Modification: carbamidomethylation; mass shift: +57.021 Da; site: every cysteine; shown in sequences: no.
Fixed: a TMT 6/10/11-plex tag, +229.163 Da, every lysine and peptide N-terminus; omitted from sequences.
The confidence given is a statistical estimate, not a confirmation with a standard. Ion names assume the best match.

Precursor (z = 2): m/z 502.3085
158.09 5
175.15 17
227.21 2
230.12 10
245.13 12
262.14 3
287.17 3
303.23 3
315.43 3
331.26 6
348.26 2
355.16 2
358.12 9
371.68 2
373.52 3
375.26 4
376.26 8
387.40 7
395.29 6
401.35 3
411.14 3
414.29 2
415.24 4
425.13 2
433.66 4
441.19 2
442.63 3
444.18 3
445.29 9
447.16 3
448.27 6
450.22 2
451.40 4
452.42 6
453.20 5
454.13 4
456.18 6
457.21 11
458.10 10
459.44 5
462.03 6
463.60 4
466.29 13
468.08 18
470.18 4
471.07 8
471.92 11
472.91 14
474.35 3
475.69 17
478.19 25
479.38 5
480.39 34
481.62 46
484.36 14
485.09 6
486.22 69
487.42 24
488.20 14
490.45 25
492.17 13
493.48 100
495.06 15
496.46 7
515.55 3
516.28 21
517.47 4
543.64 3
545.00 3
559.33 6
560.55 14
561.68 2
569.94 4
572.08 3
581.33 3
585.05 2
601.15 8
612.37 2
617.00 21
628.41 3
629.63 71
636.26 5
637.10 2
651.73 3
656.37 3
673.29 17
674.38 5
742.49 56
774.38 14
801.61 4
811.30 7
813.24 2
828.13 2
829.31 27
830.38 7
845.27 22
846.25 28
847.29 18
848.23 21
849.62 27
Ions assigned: y1 +R 175.15 | y2 +S 262.14 | y3 +L 375.26 | y5 +AI 559.33 | y6 +N 673.29 | b1 +T 331.26 | b2 +N 445.29 | b3 +A 516.28 | b4 +I 629.63 | b5 +L 742.49 | b6 +S 829.31 | y1-17 158.09 | y3-17 358.12 | y6-17 656.37 | b4-17 612.37 | a1 303.23 | y2-17 or y4^2 245.13 | precursor-18^2 493.48 | b3 13C 517.47 | y6 13C 674.38 | b6 13C 830.38
ID: TNAILSR (secure, 98%)
Theoretical neutral mass: 1002.6025 Da; Matched intensity: 34%; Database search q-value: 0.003; Observed mass: 1002.602 Da; Stretches of unproven order: none

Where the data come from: The sample originates from Homo sapiens. The sample: run type: fraction series; material: hiPSC-derived pancreatic endocrine cells and adult pancreatic islets (mixed in TMT pool); extract: basic pH reversed-phase peptide fraction. Proteolytic enzyme: trypsin. Instrument: Orbitrap Fusion (fragmentation by CID). Fragment m/z values are accurate only to about 0.5.